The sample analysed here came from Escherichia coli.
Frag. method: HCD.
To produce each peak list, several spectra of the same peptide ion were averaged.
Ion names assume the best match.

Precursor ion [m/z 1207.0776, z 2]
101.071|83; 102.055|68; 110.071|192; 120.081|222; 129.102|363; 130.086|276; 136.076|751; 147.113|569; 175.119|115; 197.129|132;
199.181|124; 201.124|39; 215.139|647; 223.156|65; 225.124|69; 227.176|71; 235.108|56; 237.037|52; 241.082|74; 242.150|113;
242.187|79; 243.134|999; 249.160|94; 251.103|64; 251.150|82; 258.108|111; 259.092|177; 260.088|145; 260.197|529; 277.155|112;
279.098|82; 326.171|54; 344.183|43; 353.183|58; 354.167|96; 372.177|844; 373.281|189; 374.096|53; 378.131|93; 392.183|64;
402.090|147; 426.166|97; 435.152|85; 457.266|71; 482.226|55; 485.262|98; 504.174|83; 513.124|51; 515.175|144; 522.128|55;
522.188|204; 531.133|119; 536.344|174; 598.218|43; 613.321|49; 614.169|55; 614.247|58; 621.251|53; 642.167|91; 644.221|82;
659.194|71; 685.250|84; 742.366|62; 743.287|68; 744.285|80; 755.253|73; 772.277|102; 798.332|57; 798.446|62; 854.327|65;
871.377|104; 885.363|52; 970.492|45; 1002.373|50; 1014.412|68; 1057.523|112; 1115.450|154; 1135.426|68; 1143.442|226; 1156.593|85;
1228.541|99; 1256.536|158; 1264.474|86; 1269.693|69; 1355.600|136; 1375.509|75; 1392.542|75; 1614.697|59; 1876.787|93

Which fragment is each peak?
147.113 = y1; 260.197 = y2; 373.281 = y3; 536.344 = y4; 798.446 = y6; 970.492 = y8; 1057.523 = y9; 1156.593 = y10; 243.134 = b2; 372.177 = b3; 485.262 = b4; 613.321 = b5; 742.366 = b6; 129.102 = y1-H2O; 130.086 = y1-NH3; 242.187 = y2-H2O; 225.124 = b2-H2O; 354.167 = b3-H2O; 215.139 = a2; 344.183 = a3; 457.266 = a4; 199.181 = internal-LL-CO; 223.156 = internal-HL-CO; 227.176 = internal-LL; 241.082 = internal-EE-H2O; 242.150 = internal-IQ; 249.160 = internal-YL-CO; 251.103 = internal-DY-CO; 251.150 = internal-HL; 258.108 = internal-QE; 259.092 = internal-EE; 260.088 = internal-SGD; 277.155 = internal-YL; 279.098 = internal-DY; 378.131 = internal-DFD; 392.183 = internal-DYL; 426.166 = internal-FDY; 435.152 = internal-GDFD; 101.071 = Q immonium; 102.055 = E immonium; 110.071 = H immonium; 120.081 = F immonium; 136.076 = Y immonium

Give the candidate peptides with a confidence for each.
* LEEIQEC(hex)HLVSGDFDYLLK (99%)

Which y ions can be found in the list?
y1, y2, y3, y4, y6, y8, y9 and y10.

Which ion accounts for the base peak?
m/z 243.134 corresponds to b2, i.e. the first 2 residues (LE), charge 1+.

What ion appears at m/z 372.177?
Ion: b3. m/z: 372.177. Corresponds to the first 3 residues (LEE), charge 1+.